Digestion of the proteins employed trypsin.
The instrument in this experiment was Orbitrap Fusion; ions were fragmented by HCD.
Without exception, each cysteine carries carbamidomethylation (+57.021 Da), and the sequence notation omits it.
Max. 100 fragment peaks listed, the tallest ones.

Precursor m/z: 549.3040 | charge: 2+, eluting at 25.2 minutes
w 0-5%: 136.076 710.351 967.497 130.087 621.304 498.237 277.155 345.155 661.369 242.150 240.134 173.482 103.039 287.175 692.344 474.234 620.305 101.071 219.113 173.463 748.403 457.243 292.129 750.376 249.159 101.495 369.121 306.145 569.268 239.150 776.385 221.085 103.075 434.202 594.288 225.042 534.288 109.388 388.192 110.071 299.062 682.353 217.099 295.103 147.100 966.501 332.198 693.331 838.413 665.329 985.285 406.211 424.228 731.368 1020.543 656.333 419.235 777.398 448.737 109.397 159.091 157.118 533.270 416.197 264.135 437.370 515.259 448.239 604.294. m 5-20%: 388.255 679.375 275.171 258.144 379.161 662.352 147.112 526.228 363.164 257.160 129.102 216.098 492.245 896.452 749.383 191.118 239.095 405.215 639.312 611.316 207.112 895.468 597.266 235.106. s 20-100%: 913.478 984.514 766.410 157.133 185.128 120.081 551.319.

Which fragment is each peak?
m/z 101.071: immonium Q
m/z 120.081: immonium F
m/z 129.102: y1-H2O
m/z 130.087: y1-NH3
m/z 136.076: immonium Y
m/z 147.112: y1
m/z 157.133: a2
m/z 185.128: b2
m/z 191.118: int. AF-CO
m/z 207.112: int. FS-CO
m/z 216.098: int. SQ
m/z 217.099: int. FS-H2O
m/z 219.113: int. AF
m/z 235.106: int. FS
m/z 242.150: int. LQ
m/z 249.159: int. YL-CO
m/z 257.160: y2-H2O
m/z 258.144: y2-NH3
m/z 264.135: int. QY-CO
m/z 275.171: y2
m/z 277.155: int. YL
m/z 292.129: int. QY
m/z 306.145: int. AFS
m/z 332.198: b3
m/z 345.155: int. FSQ-H2O
m/z 363.164: int. FSQ
m/z 379.161: int. SQY
m/z 388.255: y3
m/z 405.215: int. QYL
m/z 434.202: int. AFSQ
m/z 448.239: y7-H2O²⁺
m/z 457.243: y7²⁺
m/z 492.245: int. SQYL
m/z 526.228: int. FSQY
m/z 533.270: int. QYLQ
m/z 534.288: y4-NH3
m/z 551.319: y4
m/z 662.352: y5-NH3
m/z 679.375: y5
m/z 682.353: a6
m/z 692.344: b6-H2O
m/z 693.331: b6-NH3
m/z 710.351: b6
m/z 748.403: y6-H2O
m/z 749.383: y6-NH3
m/z 766.410: y6
m/z 895.468: y7-H2O
m/z 896.452: y7-NH3
m/z 913.478: y7
m/z 966.501: y8-H2O
m/z 967.497: y8-NH3
m/z 984.514: y8

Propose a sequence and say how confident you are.
IAFSQYLQK
Estimated confidence: almost certain, 99%

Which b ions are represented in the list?
b2, b3 and b6.